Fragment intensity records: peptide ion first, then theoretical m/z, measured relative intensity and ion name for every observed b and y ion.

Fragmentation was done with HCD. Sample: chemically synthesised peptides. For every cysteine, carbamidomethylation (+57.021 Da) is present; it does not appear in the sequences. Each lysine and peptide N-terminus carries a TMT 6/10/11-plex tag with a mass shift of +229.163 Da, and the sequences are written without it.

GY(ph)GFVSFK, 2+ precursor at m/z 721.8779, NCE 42
1156.564 | 4 y7
1067.480 | 5 b7
920.412 | 9 b6
913.534 | 18 y6
856.513 | 8 y5
833.380 | 46 b5
734.311 | 78 b4
709.445 | 28 y4
610.376 | 100 y3
587.243 | 33 b3
530.221 | 27 b2
523.344 | 53 y2
376.276 | 91 y1
287.192 | 49 b1

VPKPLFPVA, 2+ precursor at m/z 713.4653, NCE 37
1140.755 | 7 b6
1097.692 | 16 y8
1000.639 | 1 y7
993.686 | 5 b5
783.549 | 6 b3
668.941 | 14 b8++
643.381 | 6 y6
619.407 | 7 b7++
570.881 | 96 b6++
497.347 | 63 b5++
440.805 | 3 b4++
433.245 | 10 y4
426.291 | 2 b2
329.239 | 100 b1
286.176 | 46 y3
189.123 | 6 y2

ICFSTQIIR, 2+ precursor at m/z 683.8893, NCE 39
1192.660 | 10 b8
1079.576 | 17 b7
1024.524 | 48 y8
966.492 | 52 b6
864.494 | 14 y7
838.433 | 22 b5
737.385 | 22 b4
717.425 | 9 y6
650.353 | 23 b3
630.393 | 6 y5
529.346 | 8 y4
503.285 | 30 b2
401.287 | 8 y3
343.254 | 43 b1
288.203 | 12 y2
175.119 | 100 y1

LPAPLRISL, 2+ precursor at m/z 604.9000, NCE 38
866.546 | 100 y8
769.493 | 4 y7
721.481 | 5 b5
698.456 | 9 y6
539.353 | 5 b8++
511.344 | 29 b3
495.837 | 2 b7++
488.319 | 1 y4
440.307 | 3 b2
439.295 | 20 b6++
349.732 | 2 y6++
343.254 | 83 b1
332.218 | 1 y3
219.134 | 7 y2
132.102 | 1 y1

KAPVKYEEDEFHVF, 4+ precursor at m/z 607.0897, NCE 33
1012.569 | 8 b11++
939.035 | 17 b10++
874.513 | 6 b9++
721.068 | 8 b12+++
675.382 | 96 b11+++
626.359 | 100 b10+++
606.426 | 2 b5++
587.428 | 1 b1
583.345 | 38 b9+++
549.282 | 1 y4
545.002 | 5 b8+++
501.988 | 5 b7+++
458.974 | 2 b6+++
404.620 | 3 b5+++
402.214 | 3 y3
329.736 | 4 b2++
294.218 | 3 b1++
265.155 | 7 y2
166.086 | 3 y1

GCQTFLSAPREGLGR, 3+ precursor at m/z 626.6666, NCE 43
1202.664 | 3 y11
1094.550 | 3 b8
1055.596 | 2 y10
1023.513 | 8 b7
942.512 | 5 y9
936.481 | 8 b6
855.480 | 2 y8
852.440 | 10 b14++
823.397 | 41 b5
796.404 | 12 y14++
784.442 | 5 y7
738.877 | 2 b11++
716.389 | 4 y13++
676.329 | 91 b4
674.356 | 5 b10++
652.359 | 9 y12++
601.836 | 7 y11++
575.281 | 68 b3
531.289 | 31 y5
528.301 | 7 y10++
471.759 | 11 y9++
447.222 | 53 b2
428.243 | 12 y8++
402.246 | 66 y4
392.725 | 21 y7++
344.198 | 4 y6++
287.192 | 27 b1
232.140 | 15 y2
175.119 | 100 y1